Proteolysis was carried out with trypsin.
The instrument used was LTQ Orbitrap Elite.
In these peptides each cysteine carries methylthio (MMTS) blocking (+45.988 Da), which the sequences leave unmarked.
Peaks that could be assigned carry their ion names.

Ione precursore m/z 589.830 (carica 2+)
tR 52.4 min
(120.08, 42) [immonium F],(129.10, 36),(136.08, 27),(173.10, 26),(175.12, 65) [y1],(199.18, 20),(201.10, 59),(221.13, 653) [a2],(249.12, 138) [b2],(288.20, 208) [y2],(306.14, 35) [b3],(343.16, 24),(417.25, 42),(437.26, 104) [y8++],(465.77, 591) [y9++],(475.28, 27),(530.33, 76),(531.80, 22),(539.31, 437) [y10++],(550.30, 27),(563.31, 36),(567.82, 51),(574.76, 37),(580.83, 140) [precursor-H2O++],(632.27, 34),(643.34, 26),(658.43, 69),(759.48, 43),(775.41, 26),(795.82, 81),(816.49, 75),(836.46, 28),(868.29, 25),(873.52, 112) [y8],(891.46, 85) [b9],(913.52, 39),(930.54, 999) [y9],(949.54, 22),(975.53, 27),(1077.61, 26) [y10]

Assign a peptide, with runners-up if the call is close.
TFGAGTKLDLR
Reliability: highly likely, 95%

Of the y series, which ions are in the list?
y1, y2, y8, y9 and y10.

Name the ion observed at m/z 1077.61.
The peak at m/z 1077.61 comes from y10, that is, the last 10 residues (FGAGTKLDLR), charge 1+.